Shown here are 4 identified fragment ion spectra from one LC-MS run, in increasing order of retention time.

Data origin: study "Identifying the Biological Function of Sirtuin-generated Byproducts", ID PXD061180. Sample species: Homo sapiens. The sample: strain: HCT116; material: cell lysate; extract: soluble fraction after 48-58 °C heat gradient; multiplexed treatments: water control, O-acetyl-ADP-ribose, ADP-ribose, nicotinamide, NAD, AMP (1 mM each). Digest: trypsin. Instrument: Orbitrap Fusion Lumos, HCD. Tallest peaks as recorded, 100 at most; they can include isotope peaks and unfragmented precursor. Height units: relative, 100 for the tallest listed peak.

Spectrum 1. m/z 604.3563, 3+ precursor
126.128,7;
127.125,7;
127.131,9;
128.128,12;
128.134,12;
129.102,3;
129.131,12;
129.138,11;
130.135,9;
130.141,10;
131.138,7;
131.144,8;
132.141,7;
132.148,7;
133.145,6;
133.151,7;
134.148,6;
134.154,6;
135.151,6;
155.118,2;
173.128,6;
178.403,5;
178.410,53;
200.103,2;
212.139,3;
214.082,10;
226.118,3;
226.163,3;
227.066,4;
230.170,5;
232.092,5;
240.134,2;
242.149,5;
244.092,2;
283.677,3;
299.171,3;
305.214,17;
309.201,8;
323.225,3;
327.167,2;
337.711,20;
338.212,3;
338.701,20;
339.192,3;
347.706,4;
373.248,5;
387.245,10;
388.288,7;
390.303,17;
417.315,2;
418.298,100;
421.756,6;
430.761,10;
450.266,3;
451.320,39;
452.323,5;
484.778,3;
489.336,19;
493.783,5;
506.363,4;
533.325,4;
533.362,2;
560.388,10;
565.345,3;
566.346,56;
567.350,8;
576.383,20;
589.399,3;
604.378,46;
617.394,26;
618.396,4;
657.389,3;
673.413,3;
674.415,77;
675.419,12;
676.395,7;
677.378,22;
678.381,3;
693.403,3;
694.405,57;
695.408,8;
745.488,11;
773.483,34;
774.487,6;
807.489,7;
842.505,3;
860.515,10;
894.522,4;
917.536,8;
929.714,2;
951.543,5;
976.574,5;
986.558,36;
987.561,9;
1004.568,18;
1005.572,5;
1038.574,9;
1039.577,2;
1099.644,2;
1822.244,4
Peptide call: [TMTpro]-IAQGVSGSIQDK[TMTpro] 0.99
Modified residues: a TMTpro tag on the N-terminus and a TMTpro tag on K12; Mass error: +1.4 ppm; Explained intensity: 76%
Assignments:
451.320 → y1
226.163 → y1(2+)
566.346 → y2
283.677 → y2(2+)
694.405 → y3
347.706 → y3(2+)
807.489 → y4
894.522 → y5
951.543 → y6
1038.574 → y7
418.298 → b1
489.336 → b2
617.394 → b3
674.415 → b4
773.483 → b5
860.515 → b6
917.536 → b7
1004.568 → b8
676.395 → y3-H2O
677.378 → y3-NH3
338.701 → y3-H2O(2+)
339.192 → y3-NH3(2+)
657.389 → b4-NH3
842.505 → b6-H2O
986.558 → b8-H2O
1099.644 → b9-H2O
390.303 → a1
589.399 → a3
745.488 → a5
976.574 → a8
200.103 → int. AQ
214.082 → int. SGS-H2O
232.092 → int. SGS
242.149 → int. IQ
244.092 → int. QD
305.214 → intact tag
126.128 → reporter ion
127.125 → reporter ion
127.131 → reporter ion
128.128 → reporter ion
128.134 → reporter ion
129.131 → reporter ion
129.138 → reporter ion
130.135 → reporter ion
130.141 → reporter ion
131.138 → reporter ion
131.144 → reporter ion
132.141 → reporter ion
132.148 → reporter ion
133.145 → reporter ion
133.151 → reporter ion
134.148 → reporter ion
134.154 → reporter ion
135.151 → reporter ion
452.323 → y1+i
567.350 → y2+i
618.396 → b3+i
675.419 → b4+i
678.381 → y3-NH3+i
695.408 → y3+i
774.487 → b5+i
987.561 → b8-H2O+i
1005.572 → b8+i
1039.577 → y7+i

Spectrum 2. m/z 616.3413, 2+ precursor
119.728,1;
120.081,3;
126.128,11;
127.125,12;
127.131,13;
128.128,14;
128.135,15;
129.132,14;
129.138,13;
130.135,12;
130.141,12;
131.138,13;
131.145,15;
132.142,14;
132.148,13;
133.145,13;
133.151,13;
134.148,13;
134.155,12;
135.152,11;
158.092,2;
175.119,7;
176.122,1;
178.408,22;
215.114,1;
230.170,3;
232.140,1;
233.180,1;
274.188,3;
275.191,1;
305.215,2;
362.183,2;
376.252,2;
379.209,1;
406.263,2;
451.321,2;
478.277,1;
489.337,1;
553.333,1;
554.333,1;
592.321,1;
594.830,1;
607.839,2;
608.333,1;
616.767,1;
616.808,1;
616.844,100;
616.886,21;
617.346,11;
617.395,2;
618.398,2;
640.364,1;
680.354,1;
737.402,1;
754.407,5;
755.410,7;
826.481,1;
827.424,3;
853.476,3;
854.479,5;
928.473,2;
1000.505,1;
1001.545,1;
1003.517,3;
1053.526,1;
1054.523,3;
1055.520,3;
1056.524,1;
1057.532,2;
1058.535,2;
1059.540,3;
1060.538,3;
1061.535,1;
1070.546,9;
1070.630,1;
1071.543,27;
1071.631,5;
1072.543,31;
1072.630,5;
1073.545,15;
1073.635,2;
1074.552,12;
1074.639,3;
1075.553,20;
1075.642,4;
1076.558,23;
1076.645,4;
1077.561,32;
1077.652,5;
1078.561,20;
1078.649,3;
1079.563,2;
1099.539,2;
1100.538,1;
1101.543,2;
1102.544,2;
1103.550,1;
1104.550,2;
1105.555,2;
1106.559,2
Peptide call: [TMTpro]-TFSNVFGR 0.90
Modified residues: a TMTpro tag on the N-terminus; Mass error: -0.1 ppm; Explained intensity: 37%
Assignments:
175.119 → y1
232.140 → y2
379.209 → y3
478.277 → y4
592.321 → y5
406.263 → b1
553.333 → b2
640.364 → b3
754.407 → b4
853.476 → b5
158.092 → y1-NH3
215.114 → y2-NH3
362.183 → y3-NH3
120.081 → immonium F
305.215 → intact tag
126.128 → reporter ion
127.125 → reporter ion
127.131 → reporter ion
128.128 → reporter ion
128.135 → reporter ion
129.132 → reporter ion
129.138 → reporter ion
130.135 → reporter ion
130.141 → reporter ion
131.138 → reporter ion
131.145 → reporter ion
132.142 → reporter ion
132.148 → reporter ion
133.145 → reporter ion
133.151 → reporter ion
134.148 → reporter ion
134.155 → reporter ion
135.152 → reporter ion
176.122 → y1+i
554.333 → b2+i

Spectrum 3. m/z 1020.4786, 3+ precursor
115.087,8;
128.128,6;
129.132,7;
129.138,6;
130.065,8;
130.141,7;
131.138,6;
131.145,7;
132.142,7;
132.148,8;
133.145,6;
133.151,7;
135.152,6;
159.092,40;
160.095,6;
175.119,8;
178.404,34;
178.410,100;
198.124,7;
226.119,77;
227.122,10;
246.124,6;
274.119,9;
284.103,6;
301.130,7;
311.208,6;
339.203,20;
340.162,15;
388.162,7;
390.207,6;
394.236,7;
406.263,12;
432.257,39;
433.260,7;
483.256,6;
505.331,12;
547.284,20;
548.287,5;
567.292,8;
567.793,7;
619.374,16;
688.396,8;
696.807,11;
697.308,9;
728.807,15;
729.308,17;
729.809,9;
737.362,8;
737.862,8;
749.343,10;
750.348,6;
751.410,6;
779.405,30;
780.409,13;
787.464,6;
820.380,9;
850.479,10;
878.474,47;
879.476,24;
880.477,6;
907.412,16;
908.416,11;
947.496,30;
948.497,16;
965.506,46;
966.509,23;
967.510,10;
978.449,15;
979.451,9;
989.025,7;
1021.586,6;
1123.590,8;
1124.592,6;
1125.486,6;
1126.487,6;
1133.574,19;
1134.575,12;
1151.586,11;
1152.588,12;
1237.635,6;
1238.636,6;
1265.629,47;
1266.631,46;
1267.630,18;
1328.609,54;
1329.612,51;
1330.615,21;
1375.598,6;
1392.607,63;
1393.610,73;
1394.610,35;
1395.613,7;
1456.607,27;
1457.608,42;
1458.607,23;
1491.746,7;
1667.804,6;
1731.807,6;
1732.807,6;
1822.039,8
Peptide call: [TMTpro]-TVNC[Carbamidomethyl]VSWNPQIPSM[Oxidation]M[Oxidation]ASASDDGTVR 0.99
Modified residues: a TMTpro tag on the N-terminus, carbamidomethylation on C4, oxidation on M14 and oxidation on M15; Mass error: +0.7 ppm; Explained intensity: 69%
Assignments:
175.119 → y1
432.257 → y4
547.284 → y5
749.343 → y7
820.380 → y8
907.412 → y9
978.449 → y10
1125.486 → y11
1456.607 → y14
728.807 → y14(2+)
406.263 → b1
505.331 → b2
619.374 → b3
779.405 → b4
878.474 → b5
965.506 → b6
1151.586 → b7
1265.629 → b8
1392.607 → y14-CH4SO
696.807 → y14-CH4SO(2+)
947.496 → b6-H2O
1133.574 → b7-H2O
751.410 → a4
850.479 → a5
1123.590 → a7
1237.635 → a8
339.203 → int. PQI
340.162 → int. NPQ
388.162 → int. SWN
159.092 → immonium W
128.128 → reporter ion
129.132 → reporter ion
129.138 → reporter ion
130.141 → reporter ion
131.138 → reporter ion
131.145 → reporter ion
132.142 → reporter ion
132.148 → reporter ion
133.145 → reporter ion
133.151 → reporter ion
135.152 → reporter ion
160.095 → immonium W+i
433.260 → y4+i
548.287 → y5+i
697.308 → y14-CH4SO(2+)+i
729.308 → y14(2+)+i
729.809 → y14(2+)+2i
750.348 → y7+i
780.409 → b4+i
879.476 → b5+i
880.477 → b5+2i
908.416 → y9+i
948.497 → b6-H2O+i
966.509 → b6+i
967.510 → b6+2i
979.451 → y10+i
1124.592 → a7+i
1126.487 → y11+i
1134.575 → b7-H2O+i
1152.588 → b7+i
1238.636 → a8+i
1266.631 → b8+i
1267.630 → b8+2i
1393.610 → y14-CH4SO+i
1394.610 → y14-CH4SO+2i
1395.613 → y14-CH4SO+3i
1457.608 → y14+i
1458.607 → y14+2i

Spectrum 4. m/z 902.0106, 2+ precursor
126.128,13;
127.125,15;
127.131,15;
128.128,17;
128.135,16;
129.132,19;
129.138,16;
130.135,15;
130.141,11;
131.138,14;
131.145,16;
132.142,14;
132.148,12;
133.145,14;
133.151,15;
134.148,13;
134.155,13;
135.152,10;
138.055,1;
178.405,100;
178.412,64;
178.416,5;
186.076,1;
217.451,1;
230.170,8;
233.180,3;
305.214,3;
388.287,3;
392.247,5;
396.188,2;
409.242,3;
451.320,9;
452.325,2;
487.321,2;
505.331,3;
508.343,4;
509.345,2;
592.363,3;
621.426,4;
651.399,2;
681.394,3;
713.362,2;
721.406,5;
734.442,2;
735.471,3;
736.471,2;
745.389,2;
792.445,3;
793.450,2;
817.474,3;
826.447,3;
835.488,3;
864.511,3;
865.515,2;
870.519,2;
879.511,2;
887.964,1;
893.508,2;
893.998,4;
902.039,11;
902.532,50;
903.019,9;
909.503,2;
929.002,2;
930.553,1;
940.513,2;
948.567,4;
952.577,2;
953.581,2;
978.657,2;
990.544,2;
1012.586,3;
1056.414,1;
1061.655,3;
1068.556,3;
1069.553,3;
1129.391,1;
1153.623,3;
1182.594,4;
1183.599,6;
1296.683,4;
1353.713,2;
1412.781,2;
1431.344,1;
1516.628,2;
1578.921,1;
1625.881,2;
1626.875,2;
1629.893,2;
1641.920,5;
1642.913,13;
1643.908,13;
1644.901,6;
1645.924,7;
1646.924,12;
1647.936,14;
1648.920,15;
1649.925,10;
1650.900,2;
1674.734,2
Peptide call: [TMTpro]-SLSEAFENLGK[TMTpro] 0.90
Modified residues: a TMTpro tag on the N-terminus and a TMTpro tag on K11; Mass error: -0.3 ppm; Explained intensity: 42%
Assignments:
451.320 → y1
508.343 → y2
621.426 → y3
735.471 → y4
864.511 → y5
392.247 → b1
505.331 → b2
592.363 → b3
721.406 → b4
792.445 → b5
1068.556 → b7
1182.594 → b8
487.321 → b2-H2O
305.214 → intact tag
126.128 → reporter ion
127.125 → reporter ion
127.131 → reporter ion
128.128 → reporter ion
128.135 → reporter ion
129.132 → reporter ion
129.138 → reporter ion
130.135 → reporter ion
130.141 → reporter ion
131.138 → reporter ion
131.145 → reporter ion
132.142 → reporter ion
132.148 → reporter ion
133.145 → reporter ion
133.151 → reporter ion
134.148 → reporter ion
134.155 → reporter ion
135.152 → reporter ion
452.325 → y1+i
509.345 → y2+i
736.471 → y4+i
793.450 → b5+i
865.515 → y5+i
1069.553 → b7+i